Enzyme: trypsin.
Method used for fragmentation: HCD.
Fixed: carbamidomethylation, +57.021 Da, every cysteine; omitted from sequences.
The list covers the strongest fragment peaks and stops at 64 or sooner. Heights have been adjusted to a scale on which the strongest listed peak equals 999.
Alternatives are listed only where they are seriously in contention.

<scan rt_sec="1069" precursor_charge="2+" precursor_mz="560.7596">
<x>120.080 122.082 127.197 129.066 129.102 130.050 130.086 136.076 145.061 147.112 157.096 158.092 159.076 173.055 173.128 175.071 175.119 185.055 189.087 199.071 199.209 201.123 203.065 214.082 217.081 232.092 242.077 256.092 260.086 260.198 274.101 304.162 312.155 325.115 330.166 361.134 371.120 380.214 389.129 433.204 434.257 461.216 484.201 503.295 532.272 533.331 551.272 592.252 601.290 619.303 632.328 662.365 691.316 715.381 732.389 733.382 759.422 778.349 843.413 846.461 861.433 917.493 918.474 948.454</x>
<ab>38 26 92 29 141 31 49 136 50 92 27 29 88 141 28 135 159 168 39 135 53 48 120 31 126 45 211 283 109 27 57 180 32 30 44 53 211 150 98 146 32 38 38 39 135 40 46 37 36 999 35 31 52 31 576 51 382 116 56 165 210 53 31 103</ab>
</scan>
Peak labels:
175.12 y1 +R
304.16 y2 +E
433.20 y3 +E
532.27 y4 +V
619.30 y5 +S
732.39 y6 +L
861.43 y7 +E
948.45 y8 +S
173.06 b2 +DG
260.09 b3 +S
389.13 b4 +E
158.09 y1-NH3
601.29 y5-H2O
843.41 y7-H2O
242.08 b3-H2O
371.12 b4-H2O
484.20 b5-H2O
145.06 a2
232.09 a3
361.13 a4
173.13 int(LS-CO)
189.09 int(SE-CO)
199.07 int(SE-H2O)
201.12 int(LS)
217.08 int(SE)
256.09 int(GSE-H2O)
274.10 int(GSE)
312.16 int(SEL-H2O)
330.17 int(SEL)
Putative IDs: {"DGSELSVEER": 0.99}
PTMs: none
Theoretical neutral mass: 1119.5044 Da
Explained intensity: 62%
Bond coverage: 8 of 9
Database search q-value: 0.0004
Specificity: one end was not made by the enzyme
Order not fixed by the main ion series: D1-G2